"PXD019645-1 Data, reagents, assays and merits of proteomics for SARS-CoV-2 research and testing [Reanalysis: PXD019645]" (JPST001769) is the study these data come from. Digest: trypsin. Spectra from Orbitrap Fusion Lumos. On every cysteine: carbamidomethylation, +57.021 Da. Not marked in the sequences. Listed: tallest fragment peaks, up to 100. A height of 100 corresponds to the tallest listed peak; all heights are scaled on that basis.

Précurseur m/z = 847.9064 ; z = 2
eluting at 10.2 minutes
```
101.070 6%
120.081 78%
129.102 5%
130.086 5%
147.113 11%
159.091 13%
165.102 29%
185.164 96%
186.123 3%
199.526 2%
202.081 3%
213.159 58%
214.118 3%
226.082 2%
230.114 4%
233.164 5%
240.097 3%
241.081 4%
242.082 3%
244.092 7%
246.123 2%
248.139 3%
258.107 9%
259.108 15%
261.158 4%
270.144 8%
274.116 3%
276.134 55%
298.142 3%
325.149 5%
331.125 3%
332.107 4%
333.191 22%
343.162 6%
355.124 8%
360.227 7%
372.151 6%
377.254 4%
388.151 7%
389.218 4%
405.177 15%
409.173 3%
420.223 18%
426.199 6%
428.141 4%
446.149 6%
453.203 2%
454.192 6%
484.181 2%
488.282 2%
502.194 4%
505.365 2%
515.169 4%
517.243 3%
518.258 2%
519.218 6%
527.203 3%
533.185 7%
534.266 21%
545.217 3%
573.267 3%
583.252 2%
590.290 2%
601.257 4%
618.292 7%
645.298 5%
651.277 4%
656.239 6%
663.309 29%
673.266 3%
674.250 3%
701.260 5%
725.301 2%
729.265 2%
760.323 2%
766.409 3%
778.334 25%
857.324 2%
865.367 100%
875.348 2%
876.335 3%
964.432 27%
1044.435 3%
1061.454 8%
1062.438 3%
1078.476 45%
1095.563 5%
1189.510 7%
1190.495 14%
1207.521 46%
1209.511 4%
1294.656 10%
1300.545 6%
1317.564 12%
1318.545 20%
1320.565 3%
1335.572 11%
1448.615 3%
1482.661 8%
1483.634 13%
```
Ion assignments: 865.367: y7 | 185.164: a2 | 120.081: Imm-F | 213.159: b2 | 276.134: internal FQ | 1207.521: y10 | 1078.476: y9 | 663.309: y5 | 964.432: y8 | 778.334: y6 | 333.191: y2 | 534.266: y4 | 1318.545: y11-NH3 | 420.223: y3 | 405.177: internal FQE | 1190.495: y10-NH3 | 159.091: Imm-W | 1317.564: y11-H2O | 147.113: y1 | 1335.572: y11 | 258.107: internal QE | 1061.454: y9-NH3 | 360.227: b3 | 244.092: internal EN | 1189.510: y10-H2O | 101.070: Imm-Q | 446.149: internal SDEN | 519.218: internal FQEN | 372.151: internal QEN | 343.162: internal ENV | 233.164: internal IF-CO | 129.102: y1-H2O | 130.086: y1-NH3 | 645.298: y5-H2O | 325.149: internal ENV-H2O | 261.158: internal IF | 389.218: internal IFQ | 230.114: internal QE-CO | 332.107: internal SDE | 214.118: internal NV | 517.243: y4-NH3 | 240.097: internal QE-H2O | 186.123: internal NV-CO | 248.139: internal FQ-CO | 274.116: internal SW | 331.125: internal ENS | 202.081: internal NS | 246.123: internal SW-CO | 488.282: b4 | 226.082: internal EN-H2O | 760.323: y6-H2O | 518.258: internal IFQE
Top hit: VIFQENVSDENSWK
Estimated confidence: 99%
Mods: none
Share of listed intensity explained: 78%
Cleavages seen: 12 of 13
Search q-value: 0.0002
Observed mass: 1693.798 Da
Order not fixed by the main ion series: V1-I2